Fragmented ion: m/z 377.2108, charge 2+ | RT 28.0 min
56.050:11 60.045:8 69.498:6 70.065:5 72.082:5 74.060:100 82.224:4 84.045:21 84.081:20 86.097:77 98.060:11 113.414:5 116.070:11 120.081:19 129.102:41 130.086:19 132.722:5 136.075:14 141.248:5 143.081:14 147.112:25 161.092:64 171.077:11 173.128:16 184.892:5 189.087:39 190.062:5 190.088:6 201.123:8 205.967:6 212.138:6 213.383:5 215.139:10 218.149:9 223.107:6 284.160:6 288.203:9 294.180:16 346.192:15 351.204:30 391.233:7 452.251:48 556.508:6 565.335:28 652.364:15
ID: TSLTGFK
Probability: 0.99
Next best: none
PTMs: none
Elemental formula: C34H56N8O11
Cleavages seen: 6 of 6
Precursor neutral mass: 752.407 Da
Peak identities: 147.112 y1+ +K | 294.180 y2+ +F | 351.204 y3+ +G | 452.251 y4+ +T | 565.335 y5+ +L | 652.364 y6+ +S | 189.087 b2+ +TS | 129.102 y1-H2O+ | 130.086 y1-NH3+ | 171.077 b2-H2O+ | 284.160 b3-H2O+ | 74.060 a1+ | 161.092 a2+ | 173.128 internal SL-CO | 201.123 internal SL | 215.139 internal LT | 60.045 S immonium | 84.081 K-NH3 immonium | 86.097 L/I immonium | 120.081 F immonium | 190.088 b2+ isotope

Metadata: Species: Maribacter sp. MAR_2009_72. Cells pelleted, bead-beating lysis, short SDS-PAGE run, in-gel trypsin digestion, C18 desalting; EASY-nLC 1200 with self-packed C18 column, 85 min gradient, Q Exactive HF data-dependent top 15 acquisition, label-free quantification. The sample: strain: MAR_2009_72 (DSM 29384); material: cells; medium: HaHa_100V with 0.3 g/L casamino acids; treatment: galactose; dose: 2 g/L; time: harvest at OD600 0.25. The peptides result from digestion with trypsin. Acquired on Q Exactive HF with HCD.